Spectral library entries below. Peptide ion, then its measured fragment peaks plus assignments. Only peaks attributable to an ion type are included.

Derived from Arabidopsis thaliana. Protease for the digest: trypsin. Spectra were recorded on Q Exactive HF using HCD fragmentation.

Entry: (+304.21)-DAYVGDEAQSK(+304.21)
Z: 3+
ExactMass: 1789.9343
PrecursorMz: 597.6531
msms:
  101.071: 11  # immonium Q
  102.055: 22  # immonium E
  136.076: 21  # immonium Y
  145.061: 4  # internal GD-28
  173.056: 15  # internal GD
  200.103: 6  # internal AQ
  217.082: 5  # internal DE-28
  245.077: 12  # internal DE
  269.680: 4  # y2^2
  272.124: 12  # internal VGD
  284.087: 3  # internal GDE-18
  302.098: 9  # internal GDE
  305.214: 13  # cleaved tag
  324.704: 8  # y3-18^2
  420.241: 17  # b1
  451.320: 47  # y1
  463.283: 4  # a2
  491.279: 39  # b2
  520.341: 4  # y2-18
  538.352: 59  # y2
  626.347: 17  # a3
  648.401: 4  # y3-18
  649.384: 17  # y3-17
  654.342: 100  # b3
  666.410: 16  # y3
  725.415: 5  # a4
  737.447: 5  # y4
  753.409: 26  # b4
  792.424: 8  # b5-18
  810.432: 10  # b5
  925.458: 29  # b6
  1020.533: 6  # y7-18
  1054.499: 8  # b7
How sure: near certain, 99%

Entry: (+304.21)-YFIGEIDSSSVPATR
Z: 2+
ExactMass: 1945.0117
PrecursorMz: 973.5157
msms:
  112.087: 4  # immonium R-17
  158.092: 5  # y1-17
  169.097: 5  # internal PA
  175.119: 31  # y1
  187.071: 3  # internal GE
  259.140: 6  # y2-17
  270.145: 4  # internal PAT
  276.166: 3  # y2
  300.154: 3  # internal IGE
  305.214: 21  # cleaved tag
  415.181: 3  # internal GEID
  427.229: 28  # y4-17
  440.282: 26  # a1
  444.256: 41  # y4
  468.277: 60  # b1
  543.324: 8  # y5
  587.351: 11  # a2
  615.345: 41  # b2
  630.355: 5  # y6
  700.435: 7  # a3
  717.388: 6  # y7
  728.429: 22  # b3
  785.449: 7  # b4
  786.413: 4  # y8-18
  804.419: 100  # y8
  914.492: 19  # b5
  919.444: 8  # y9
  1027.580: 5  # b6
  1032.531: 14  # y10
  1142.604: 10  # b7
  1161.576: 4  # y11
  1218.593: 29  # y12
  1331.676: 12  # y13
  1478.747: 19  # y14
How sure: near certain, 99%

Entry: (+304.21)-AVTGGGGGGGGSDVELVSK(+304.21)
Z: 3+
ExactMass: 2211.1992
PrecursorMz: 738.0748
msms:
  115.051: 4  # internal GG
  172.072: 4  # internal GGG
  187.108: 8  # internal VS
  215.103: 4  # internal DV
  229.094: 4  # internal GGGG
  229.119: 7  # internal VE
  305.214: 13  # cleaved tag
  317.110: 7  # internal GGSD
  376.252: 16  # b1
  451.320: 52  # y1
  475.321: 31  # b2
  538.353: 100  # y2
  558.358: 4  # b3-18
  576.369: 18  # b3
  633.390: 10  # b4
  637.421: 39  # y3
  690.411: 15  # b5
  747.432: 17  # b6
  750.505: 15  # y4
  804.454: 19  # b7
  861.472: 19  # b8
  879.548: 11  # y5
  918.497: 19  # b9
  975.518: 9  # b10
  1032.539: 6  # b11
How sure: near certain, 99%